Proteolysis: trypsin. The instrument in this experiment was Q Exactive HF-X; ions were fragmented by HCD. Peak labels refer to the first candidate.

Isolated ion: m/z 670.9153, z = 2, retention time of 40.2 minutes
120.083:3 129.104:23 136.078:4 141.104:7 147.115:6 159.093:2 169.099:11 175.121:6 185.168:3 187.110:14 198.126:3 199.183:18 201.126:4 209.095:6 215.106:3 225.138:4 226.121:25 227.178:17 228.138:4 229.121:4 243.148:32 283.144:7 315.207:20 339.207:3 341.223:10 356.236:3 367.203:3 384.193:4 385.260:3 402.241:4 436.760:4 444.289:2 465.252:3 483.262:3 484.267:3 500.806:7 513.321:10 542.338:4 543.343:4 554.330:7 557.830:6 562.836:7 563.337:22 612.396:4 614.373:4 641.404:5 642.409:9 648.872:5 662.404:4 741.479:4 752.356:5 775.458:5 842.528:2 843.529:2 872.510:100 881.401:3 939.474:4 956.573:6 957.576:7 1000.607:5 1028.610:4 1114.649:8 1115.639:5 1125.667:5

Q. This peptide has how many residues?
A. Residue count: 12.

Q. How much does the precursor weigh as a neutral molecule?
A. Take the m/z, subtract 1.00728, multiply what remains by 2, and you get 1339.816 Da.

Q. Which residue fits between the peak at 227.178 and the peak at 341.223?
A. Gap 114.045: asparagine (N), residue mass 114.043.

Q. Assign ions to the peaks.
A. 175.121 = y1 +R, 385.260 = y3 +PL, 513.321 = y5 +GA, 612.396 = y6 +V, 775.458 = y7 +Y, 872.510 = y8 +P, 436.760 = y8++, 1000.607 = y9 +K, 500.806 = y9++, 1114.649 = y10 +N, 557.830 = y10++, 614.373 = y11++ +L, 227.178 = b2 +LL, 341.223 = b3 +N, 956.573 = b9, 199.183 = a2, 662.404 = precursor-NH3++, 141.104 = int. AP-CO, 169.099 = int. AP, 226.121 = int. GAP, 228.138 = int. LN, 243.148 = int. NK, 339.207 = int. GAPL, 356.236 = int. LNK, 136.078 = immonium Y

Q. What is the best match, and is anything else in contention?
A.
  LLNKPYVGAPLR [almost certain]

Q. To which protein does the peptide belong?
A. D-alanine--D-alanine ligase (ddl, A0AB35G139, Leuconostoc gelidum), residues 117 to 128; it is shared, with other genes numbering 1.

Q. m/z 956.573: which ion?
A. m/z 956.573 is assigned as b9, that is, the first 9 residues (LLNKPYVGA), charge 1+.

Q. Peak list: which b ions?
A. b2, b3 and b9.

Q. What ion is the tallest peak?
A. That peak, m/z 872.510, is y8: the last 8 residues (PYVGAPLR), charge 1+.